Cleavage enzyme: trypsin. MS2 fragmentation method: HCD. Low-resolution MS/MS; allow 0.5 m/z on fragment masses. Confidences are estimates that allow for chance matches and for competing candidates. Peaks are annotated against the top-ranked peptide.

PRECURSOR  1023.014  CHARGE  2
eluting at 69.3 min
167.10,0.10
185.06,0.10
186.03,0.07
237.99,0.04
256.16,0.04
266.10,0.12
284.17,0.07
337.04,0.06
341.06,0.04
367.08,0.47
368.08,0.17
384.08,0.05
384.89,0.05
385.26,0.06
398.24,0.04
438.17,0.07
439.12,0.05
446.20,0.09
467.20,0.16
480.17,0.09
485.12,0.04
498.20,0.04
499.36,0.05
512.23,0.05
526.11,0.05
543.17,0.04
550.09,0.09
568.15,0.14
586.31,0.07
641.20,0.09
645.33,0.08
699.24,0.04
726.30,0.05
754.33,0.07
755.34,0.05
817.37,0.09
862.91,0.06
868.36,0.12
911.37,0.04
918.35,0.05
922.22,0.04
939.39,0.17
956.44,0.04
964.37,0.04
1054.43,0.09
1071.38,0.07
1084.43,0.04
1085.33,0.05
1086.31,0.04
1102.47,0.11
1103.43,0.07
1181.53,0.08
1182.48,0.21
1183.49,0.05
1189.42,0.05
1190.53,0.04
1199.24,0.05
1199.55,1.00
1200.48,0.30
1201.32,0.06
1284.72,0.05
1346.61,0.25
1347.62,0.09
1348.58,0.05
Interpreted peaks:
- b2-NH3, 185.06
- y4, 446.20
- b5-H2O, 467.20
- b5, 485.12
- b6-H2O, 568.15
- b6, 586.31
- b7, 699.24
- y7, 817.37
- y8, 918.35
- y10-H2O, 1084.43
- y10, 1102.47
- y10 iso1, 1103.43
- y11-H2O, 1181.53
- y11-NH3, 1182.48
- y11-NH3 iso1, 1183.49
- y11, 1199.55
- y11 iso1, 1200.48
- y12, 1346.61
- y12 iso1, 1347.62
Possible sequences: {"(carb)-SAPSVTLFPPSTEELNANK": "85%"}
Intensity explained: 47%
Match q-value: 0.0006
Residues the ladder does not order: S1-V5, P10-S11, E13-L15, N16-K19